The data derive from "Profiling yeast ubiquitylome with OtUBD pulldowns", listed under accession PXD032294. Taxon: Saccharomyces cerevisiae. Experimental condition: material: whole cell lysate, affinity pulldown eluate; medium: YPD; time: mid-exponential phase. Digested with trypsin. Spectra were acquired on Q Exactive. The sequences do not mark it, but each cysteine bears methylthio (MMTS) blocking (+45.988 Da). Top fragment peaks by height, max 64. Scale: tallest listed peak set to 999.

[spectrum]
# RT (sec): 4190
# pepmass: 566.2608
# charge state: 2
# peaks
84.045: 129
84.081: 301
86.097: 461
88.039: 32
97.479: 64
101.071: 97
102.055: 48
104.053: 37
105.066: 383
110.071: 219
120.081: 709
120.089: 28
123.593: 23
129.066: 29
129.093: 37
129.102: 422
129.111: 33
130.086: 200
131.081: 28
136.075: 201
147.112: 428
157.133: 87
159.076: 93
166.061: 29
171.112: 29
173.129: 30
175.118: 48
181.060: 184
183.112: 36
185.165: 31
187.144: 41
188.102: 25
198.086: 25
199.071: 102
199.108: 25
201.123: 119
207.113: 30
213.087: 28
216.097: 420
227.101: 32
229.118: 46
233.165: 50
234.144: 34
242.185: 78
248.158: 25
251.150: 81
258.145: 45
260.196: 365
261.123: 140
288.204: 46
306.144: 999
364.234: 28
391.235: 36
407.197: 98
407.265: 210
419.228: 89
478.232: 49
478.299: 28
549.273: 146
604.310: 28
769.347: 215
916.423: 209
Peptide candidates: {"SQFGYAAMEK": "confident, 99%"}
Modifications: none; Formula: C50H74N12O16S; Share of listed intensity explained: 59%; Bond coverage: 6 of 9; Protein match: Polyamine transporter 4 (TPO4, Q12256); Residues: 549-558; Neutral mass: 1130.507 Da; Stretches of unproven order: S1-Q2, G4-Y5, M8-E9
Marked peaks: 147.112 [y1], 407.197 [y3], 478.232 [y4], 549.273 [y5], 769.347 [y7], 916.423 [y8], 216.097 [b2], 129.102 [y1-H2O], 130.086 [y1-NH3], 258.145 [y2-H2O], 198.086 [b2-H2O], 199.071 [b2-NH3], 188.102 [a2], 306.144 [int(YAA)], 84.045 [Imm-E-H2O], 84.081 [Imm-K-NH3], 101.071 [Imm-Q], 102.055 [Imm-E], 104.053 [Imm-M], 120.081 [Imm-F], 136.075 [Imm-Y]